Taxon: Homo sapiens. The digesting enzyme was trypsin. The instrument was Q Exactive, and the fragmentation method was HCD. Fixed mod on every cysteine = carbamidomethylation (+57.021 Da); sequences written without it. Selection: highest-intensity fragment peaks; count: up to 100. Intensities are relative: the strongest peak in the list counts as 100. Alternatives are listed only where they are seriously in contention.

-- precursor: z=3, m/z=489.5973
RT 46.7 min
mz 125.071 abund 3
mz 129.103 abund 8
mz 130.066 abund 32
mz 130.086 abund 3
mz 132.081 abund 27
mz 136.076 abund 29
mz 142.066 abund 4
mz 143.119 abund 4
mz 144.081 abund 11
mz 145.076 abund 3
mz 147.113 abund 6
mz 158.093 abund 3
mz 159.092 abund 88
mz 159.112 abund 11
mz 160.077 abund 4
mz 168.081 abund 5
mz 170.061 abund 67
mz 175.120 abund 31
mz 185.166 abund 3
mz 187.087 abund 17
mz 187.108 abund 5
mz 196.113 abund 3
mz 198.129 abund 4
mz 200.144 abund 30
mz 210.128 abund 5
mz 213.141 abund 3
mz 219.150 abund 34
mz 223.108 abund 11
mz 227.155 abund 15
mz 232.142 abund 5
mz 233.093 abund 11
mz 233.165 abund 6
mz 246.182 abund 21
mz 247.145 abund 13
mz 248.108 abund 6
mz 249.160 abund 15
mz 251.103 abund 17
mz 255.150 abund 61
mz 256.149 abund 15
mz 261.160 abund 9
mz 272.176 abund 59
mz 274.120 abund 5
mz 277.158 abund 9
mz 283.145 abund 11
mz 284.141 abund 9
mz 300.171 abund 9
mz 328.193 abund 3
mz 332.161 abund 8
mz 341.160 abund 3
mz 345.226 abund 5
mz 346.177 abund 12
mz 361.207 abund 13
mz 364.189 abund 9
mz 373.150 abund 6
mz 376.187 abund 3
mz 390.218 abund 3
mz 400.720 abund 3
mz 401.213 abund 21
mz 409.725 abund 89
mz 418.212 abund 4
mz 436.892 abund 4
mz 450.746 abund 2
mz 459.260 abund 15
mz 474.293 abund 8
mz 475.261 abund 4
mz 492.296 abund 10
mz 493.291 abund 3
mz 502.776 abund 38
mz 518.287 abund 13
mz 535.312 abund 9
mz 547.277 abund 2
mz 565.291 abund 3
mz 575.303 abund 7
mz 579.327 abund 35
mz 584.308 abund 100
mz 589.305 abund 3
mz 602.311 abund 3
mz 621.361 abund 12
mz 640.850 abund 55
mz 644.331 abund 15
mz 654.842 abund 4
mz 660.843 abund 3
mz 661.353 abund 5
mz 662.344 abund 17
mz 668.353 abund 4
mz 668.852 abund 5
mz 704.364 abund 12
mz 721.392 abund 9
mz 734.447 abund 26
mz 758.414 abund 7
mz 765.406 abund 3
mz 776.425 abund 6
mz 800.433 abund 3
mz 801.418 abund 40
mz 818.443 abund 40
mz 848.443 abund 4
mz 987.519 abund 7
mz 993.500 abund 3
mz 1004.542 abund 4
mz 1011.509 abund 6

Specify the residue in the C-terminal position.
It is arginine (R).

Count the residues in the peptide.
Peptide length = 11 residues.

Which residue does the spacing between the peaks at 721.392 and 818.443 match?
The step is 97.051; proline (P) has residue mass 97.053 and matches it.

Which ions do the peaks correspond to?
584.308,y9++
409.725,y6++
159.092,imm(W)
272.176,a2+
640.850,y10++
801.418,y6-NH3+
818.443,y6+
502.776,y8++
175.120,y1+
136.076,imm(Y)
401.213,y6-NH3++
251.103,int YS
459.260,y7++
249.160,int LY-CO
644.331,int PWGFR
518.287,y4-NH3+
704.364,y5-NH3+
346.177,int LYS-H2O
233.093,int YS-H2O
223.108,int YS-CO
159.112,int SV-CO
535.312,y4+
721.392,y5+
300.171,b2+
277.158,int LY
364.189,int LYS
284.141,int PW
575.303,y9-H2O++
987.519,y8-NH3+
187.108,int SV
1004.542,y8+
341.160,int PWG
158.093,y1-NH3+
547.277,int WGFR
450.746,y7-NH3++

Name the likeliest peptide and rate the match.
WLYSVPWGFRR, very high, 99%

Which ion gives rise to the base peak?
m/z 584.308 is labelled y9++, which refers to the last 9 residues (YSVPWGFRR), charge 2+.

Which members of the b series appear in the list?
b2.